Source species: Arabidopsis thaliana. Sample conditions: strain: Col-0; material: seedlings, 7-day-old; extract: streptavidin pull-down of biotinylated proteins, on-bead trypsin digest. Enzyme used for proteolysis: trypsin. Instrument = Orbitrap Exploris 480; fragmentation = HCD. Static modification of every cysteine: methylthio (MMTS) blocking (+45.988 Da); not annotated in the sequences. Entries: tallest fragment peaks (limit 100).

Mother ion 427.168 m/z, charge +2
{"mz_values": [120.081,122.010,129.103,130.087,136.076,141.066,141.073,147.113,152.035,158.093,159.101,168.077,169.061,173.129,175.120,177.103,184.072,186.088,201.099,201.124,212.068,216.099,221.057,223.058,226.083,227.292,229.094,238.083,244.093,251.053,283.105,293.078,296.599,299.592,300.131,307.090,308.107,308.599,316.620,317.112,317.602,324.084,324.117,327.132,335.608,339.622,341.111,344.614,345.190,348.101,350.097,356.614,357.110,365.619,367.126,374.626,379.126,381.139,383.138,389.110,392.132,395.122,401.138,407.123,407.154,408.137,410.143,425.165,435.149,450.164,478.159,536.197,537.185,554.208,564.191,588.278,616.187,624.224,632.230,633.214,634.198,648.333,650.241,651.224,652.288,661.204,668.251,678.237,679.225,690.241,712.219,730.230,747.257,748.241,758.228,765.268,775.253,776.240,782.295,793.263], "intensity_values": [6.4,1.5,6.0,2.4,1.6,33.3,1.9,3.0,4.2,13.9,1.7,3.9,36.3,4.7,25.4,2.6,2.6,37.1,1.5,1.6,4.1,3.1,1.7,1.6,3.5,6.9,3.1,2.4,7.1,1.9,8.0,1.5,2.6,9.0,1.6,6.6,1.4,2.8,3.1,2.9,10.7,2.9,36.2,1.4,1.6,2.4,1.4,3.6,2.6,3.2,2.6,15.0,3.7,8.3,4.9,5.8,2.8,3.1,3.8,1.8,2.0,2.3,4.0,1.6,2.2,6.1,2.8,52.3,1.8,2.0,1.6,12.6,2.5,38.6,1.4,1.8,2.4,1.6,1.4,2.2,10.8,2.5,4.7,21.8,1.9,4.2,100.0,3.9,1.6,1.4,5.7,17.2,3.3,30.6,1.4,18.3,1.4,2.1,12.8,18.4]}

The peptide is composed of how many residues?
It contains 7 residues.

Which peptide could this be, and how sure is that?
ANNETCR
ID confidence: very high

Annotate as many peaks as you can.
a2 (158.093) | b2-H2O (168.077) | b2-NH3 (169.061) | y1 (175.120) | b2 (186.088) | int(NN-CO) (201.099) | int(NE-CO) (216.099) | int(TC-CO) (223.058) | int(NE-H2O) (226.083) | int(NN) (229.094) | int(NE) (244.093) | int(TC) (251.053) | b3-NH3 (283.105) | b3 (300.131) | y2-NH3 (307.090) | y2 (324.117) | y6-NH3²⁺ (383.138) | y3-H2O (407.154) | y3-NH3 (408.137) | y3 (425.165) | y4-H2O (536.197) | y4-NH3 (537.185) | y4 (554.208) | y5-H2O (650.241) | y5-NH3 (651.224) | b6-H2O (661.204) | y5 (668.251) | b6 (679.225) | y6-NH3 (765.268) | y6 (782.295)